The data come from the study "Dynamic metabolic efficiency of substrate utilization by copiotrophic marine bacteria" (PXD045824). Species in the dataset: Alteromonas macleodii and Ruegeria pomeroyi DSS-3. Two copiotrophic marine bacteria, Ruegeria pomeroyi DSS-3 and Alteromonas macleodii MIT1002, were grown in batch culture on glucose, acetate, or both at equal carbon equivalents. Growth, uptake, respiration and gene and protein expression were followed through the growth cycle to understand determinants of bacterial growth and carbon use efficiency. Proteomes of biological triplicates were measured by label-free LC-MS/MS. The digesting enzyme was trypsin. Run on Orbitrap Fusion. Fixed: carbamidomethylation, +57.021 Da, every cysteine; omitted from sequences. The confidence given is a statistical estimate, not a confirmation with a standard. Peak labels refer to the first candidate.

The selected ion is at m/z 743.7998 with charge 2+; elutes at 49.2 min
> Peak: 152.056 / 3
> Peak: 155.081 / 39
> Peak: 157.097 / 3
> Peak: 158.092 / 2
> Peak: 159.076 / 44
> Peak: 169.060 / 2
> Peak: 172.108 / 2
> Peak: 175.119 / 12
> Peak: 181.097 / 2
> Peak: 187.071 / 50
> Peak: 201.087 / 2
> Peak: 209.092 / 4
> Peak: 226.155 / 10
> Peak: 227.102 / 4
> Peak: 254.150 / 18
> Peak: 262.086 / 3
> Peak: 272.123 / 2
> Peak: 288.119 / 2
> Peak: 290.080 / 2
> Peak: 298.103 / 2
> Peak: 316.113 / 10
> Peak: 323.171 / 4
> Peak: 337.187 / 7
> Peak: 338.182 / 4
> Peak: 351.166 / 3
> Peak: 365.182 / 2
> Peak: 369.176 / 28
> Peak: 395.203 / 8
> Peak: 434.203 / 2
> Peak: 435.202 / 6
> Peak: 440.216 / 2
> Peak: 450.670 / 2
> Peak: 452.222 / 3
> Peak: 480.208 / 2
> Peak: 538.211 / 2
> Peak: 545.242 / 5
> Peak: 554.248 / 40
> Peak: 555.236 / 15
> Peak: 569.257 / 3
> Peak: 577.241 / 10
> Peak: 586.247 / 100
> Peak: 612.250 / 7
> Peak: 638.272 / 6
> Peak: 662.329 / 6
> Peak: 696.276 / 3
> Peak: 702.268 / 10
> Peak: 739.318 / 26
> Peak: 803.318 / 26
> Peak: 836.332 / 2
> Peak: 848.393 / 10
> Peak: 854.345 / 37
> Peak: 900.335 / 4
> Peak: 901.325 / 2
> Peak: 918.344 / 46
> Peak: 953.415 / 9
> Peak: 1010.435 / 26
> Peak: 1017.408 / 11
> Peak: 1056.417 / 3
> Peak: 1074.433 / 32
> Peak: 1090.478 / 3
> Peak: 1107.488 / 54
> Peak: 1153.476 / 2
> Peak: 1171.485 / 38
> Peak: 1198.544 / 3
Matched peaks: {"y1 +R": 175.12, "y2 +Y": 338.18, "y3 +G": 395.20, "y4 +C": 555.24, "y5 +M[Oxidation]": 702.27, "y6 +T": 803.32, "y7 +D": 918.34, "y8 +V": 1017.41, "y9 +G": 1074.43, "y10 +P": 1171.49, "y10²⁺": 586.25, "b2 +DA": 187.07, "b3 +E": 316.11, "b6 +PGV": 569.26, "y1-NH3": 158.09, "y4-NH3": 538.21, "y5-CH4SO": 638.27, "y6-CH4SO": 739.32, "y7-CH4SO": 854.35, "y7-H2O": 900.34, "y7-NH3": 901.33, "y7-H2O²⁺": 450.67, "y8-CH4SO": 953.42, "y9-CH4SO": 1010.44, "y9-H2O": 1056.42, "y10-CH4SO": 1107.49, "y10-H2O": 1153.48, "y10-CH4SO²⁺": 554.25, "y10-H2O²⁺": 577.24, "b2-H2O": 169.06, "b3-H2O": 298.10, "a2": 159.08, "a3": 288.12, "int. PG": 155.08, "int. GV": 157.10, "int. AE": 201.09, "int. EP-H2O": 209.09, "int. EP": 227.10, "int. PGV": 254.15, "int. GVD": 272.12, "int. PGVD": 369.18}
Rank 1: DAEPGVDTM[Oxidation]CGYR (high)
Precursor error: -0.9 ppm | Backbone bonds with an ion: 11 of 12 | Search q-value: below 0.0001 | Protein match: Helicase, putative (SPO1417, Q5LTJ7) | Position in protein: 716-728 | Observed mass: 1485.585 Da | Stretches of unproven order: D1-A2